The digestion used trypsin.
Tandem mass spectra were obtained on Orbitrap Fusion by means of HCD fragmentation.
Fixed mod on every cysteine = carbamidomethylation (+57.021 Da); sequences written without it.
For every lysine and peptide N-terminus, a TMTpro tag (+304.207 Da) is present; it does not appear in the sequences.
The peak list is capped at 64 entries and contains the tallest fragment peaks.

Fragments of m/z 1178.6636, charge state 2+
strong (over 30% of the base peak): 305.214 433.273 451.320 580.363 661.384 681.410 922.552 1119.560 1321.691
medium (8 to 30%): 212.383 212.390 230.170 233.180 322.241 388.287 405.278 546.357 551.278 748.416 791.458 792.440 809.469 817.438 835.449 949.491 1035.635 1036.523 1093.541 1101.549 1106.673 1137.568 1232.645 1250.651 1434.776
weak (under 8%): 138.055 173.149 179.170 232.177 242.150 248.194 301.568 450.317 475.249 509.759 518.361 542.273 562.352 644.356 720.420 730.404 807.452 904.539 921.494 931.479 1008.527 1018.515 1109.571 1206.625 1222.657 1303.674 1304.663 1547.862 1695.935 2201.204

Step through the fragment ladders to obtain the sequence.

From precursor m/z 1178.6636 and charge 2+, the neutral mass comes to 2355.313 Da.

y-ion series, C-terminus onward, starting at 19.018 (water plus a proton):
y1 451.320: +432.302 = K(+304.21)
y2 580.363: +129.043 = E
y3 681.410: +101.047 = T
y4 809.469: +128.059 = Q
y5 922.552: +113.083 = L/I
y6 1035.635: +113.083 = L/I
y7 1106.673: +71.038 = A
y ion 1695.935: +589.262 = a gap, left open
Step from the final y ion to the whole peptide (MH+): 660.38 = a gap, left open

b series read N-terminus first; origin at a proton (1.007):
b1 433.273: +432.266 = Q with the terminal +304.21
b2 546.357: +113.084 = L/I
b3 661.384: +115.027 = D
b4 748.416: +87.032 = S
b5 835.449: +87.033 = S
b6 949.491: +114.042 = N
b7 1036.523: +87.032 = S
b8 1137.568: +101.045 = T
b9 1250.651: +113.083 = L/I
b10 1321.691: +71.040 = A
b11 1434.776: +113.085 = L/I
b12 1547.862: +113.086 = L/I

matched_peptide = QLDSSNSTIAILQTEK; calculated_mass = 2355.314 Da. Note that the steps do not separate L from I.

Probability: 0.99
Explained peaks: 451.320 [y1]; 580.363 [y2]; 681.410 [y3]; 809.469 [y4]; 922.552 [y5]; 1035.635 [y6]; 1106.673 [y7]; 1695.935 [y13]; 433.273 [b1]; 546.357 [b2]; 661.384 [b3]; 748.416 [b4]; 835.449 [b5]; 949.491 [b6]; 1036.523 [b7]; 1137.568 [b8]; 1250.651 [b9]; 1321.691 [b10]; 1434.776 [b11]; 1547.862 [b12]; 562.352 [y2-H2O]; 791.458 [y4-H2O]; 792.440 [y4-NH3]; 904.539 [y5-H2O]; 644.356 [b3-NH3]; 730.404 [b4-H2O]; 817.438 [b5-H2O]; 931.479 [b6-H2O]; 1018.515 [b7-H2O]; 1119.560 [b8-H2O]; 1232.645 [b9-H2O]; 1303.674 [b10-H2O]; 1304.663 [b10-NH3]; 405.278 [a1]; 518.361 [a2]; 720.420 [a4]; 807.452 [a5]; 921.494 [a6]; 1008.527 [a7]; 1109.571 [a8]; 1222.657 [a9]; 242.150 [int(LQ)]; 305.214 [intact tag]